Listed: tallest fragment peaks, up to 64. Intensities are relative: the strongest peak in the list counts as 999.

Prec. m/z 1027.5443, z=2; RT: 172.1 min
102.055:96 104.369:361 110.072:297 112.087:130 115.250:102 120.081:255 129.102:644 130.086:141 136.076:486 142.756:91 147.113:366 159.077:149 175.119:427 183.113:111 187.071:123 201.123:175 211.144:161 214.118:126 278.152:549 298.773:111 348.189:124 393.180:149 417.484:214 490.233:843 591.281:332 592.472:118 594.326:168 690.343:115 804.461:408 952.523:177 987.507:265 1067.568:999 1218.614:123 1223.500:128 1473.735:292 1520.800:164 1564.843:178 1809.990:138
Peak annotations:
imm(E): 102.06
imm(H): 110.07
imm(R-NH3): 112.09
imm(F): 120.08
y1-H2O+: 129.10
y1-NH3+: 130.09
y1+: 147.11
int VT-H2O: 183.11
int VT: 201.12
y2+: 278.15
y3+: 393.18
y4+: 490.23
y5+: 591.28
y6+: 690.34
b8+: 952.52
y9+: 987.51
b9+: 1067.57
b14+: 1564.84
Leading candidate: RHEFGIVIDPVTVTPDMK
Confidence in the match: probable
Elemental formula: C92H148N24O27S
Monoisotopic mass: 2053.0666 Da
Cleavages seen: 8 of 17
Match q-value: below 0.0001
Protein: Inosine-5'-monophosphate dehydrogenase (guaB, A0ABR4REA7)
Protein's organism: Bordetella bronchiseptica
Order not shown by the fragments: R1-I8, P10-T12

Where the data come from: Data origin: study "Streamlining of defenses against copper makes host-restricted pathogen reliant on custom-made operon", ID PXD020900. This sample is of Bordetella bronchiseptica origin. Sample conditions: material: cells; medium: Stainer-Scholte medium. Proteolytic enzyme: trypsin. Instrument: Q Exactive.